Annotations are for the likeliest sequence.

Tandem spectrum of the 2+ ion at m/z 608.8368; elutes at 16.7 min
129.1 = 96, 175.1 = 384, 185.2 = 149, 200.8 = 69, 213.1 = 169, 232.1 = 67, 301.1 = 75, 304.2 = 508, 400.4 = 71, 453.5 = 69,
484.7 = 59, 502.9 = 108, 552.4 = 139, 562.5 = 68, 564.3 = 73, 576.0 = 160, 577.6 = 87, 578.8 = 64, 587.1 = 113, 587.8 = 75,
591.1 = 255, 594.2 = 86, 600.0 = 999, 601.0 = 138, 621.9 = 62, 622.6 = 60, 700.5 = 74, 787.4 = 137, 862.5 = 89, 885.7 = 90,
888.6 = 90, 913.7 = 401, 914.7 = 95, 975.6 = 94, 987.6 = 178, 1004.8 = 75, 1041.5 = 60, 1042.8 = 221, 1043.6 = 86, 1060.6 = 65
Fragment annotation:
y1 175.1
a2 185.2
b2 213.1
y2 304.2
y8^2+ 453.5
y9^2+ 502.9
y10^2+ 552.4
precursor-H2O^2+ 600.0
y6-NH3 700.5
y7-NH3 787.4
y8-NH3 888.6
b9 913.7
b9 13C 914.7
y9-NH3 987.6
y9 1004.8
b10 1042.8
b10 13C 1043.6
Best match: LVVTSGAREER
Est. probability: 99%
PTMs: none | Calculated monoisotopic mass: 1215.6571 Da | Precursor error: +1.6 ppm | Cleavages seen: 5 of 10 | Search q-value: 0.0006 | Protein match: Response regulator (KEC54_21285, A0AAX3WDY0) | Residues whose order the peaks leave open: T4-E9

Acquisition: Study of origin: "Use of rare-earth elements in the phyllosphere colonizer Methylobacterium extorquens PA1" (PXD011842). Sample species: Methylorubrum extorquens PA1. The digesting enzyme was trypsin. Which instrument and fragmentation? Orbitrap Fusion and HCD. Fragment masses are of low resolution, good to about 0.5 m/z.